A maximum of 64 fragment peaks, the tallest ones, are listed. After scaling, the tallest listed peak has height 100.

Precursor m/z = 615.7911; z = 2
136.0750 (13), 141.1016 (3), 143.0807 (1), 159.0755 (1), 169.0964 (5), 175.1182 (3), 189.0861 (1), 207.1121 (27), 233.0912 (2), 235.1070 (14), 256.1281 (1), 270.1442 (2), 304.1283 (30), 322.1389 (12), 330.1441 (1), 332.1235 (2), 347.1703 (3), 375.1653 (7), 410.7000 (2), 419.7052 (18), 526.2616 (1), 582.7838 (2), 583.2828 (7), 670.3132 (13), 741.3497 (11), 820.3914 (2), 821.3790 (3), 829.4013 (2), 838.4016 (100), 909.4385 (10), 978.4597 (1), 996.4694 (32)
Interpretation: AYSAPASGSYTR
P(correct): 99%
Modified residues: none
Calculated monoisotopic mass: 1229.5677 Da
Error: -0.0 ppm
Share of listed intensity explained: 95%
Backbone bonds with an ion: 8 of 11
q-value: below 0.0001
Organism: Flavobacterium johnsoniae
Precursor neutral mass: 1229.568 Da
Stretches of unproven order: A1-Y2, S9-T11
Ion assignments:
imm. Y: 136.0750
AP-CO internal: 141.1016
SA internal: 159.0755
AP internal: 169.0964
y1: 175.1182
a2: 207.1121
b2: 235.1070
SAP internal: 256.1281
b3-H2O: 304.1283
b3: 322.1389
b4-H2O: 375.1653
y8-H2O 2+: 410.7000
y8 2+: 419.7052
y4: 526.2616
y5: 583.2828
y6: 670.3132
y7: 741.3497
y8-H2O: 820.3914
y8-NH3: 821.3790
y8: 838.4016
y9: 909.4385
y10-H2O: 978.4597
y10: 996.4694

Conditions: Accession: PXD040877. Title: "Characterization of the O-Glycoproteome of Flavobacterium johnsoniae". In terms of species, the sample is from Flavobacterium johnsoniae UW101. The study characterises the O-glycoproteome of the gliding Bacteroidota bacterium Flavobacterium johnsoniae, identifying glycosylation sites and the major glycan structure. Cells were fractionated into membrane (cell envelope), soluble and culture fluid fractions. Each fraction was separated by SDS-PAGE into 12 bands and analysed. The sample: strain: UW101; extract: SDS-PAGE gel bands, trypsin digest. Digestion was done with trypsin. Spectrometer: Orbitrap Fusion Lumos.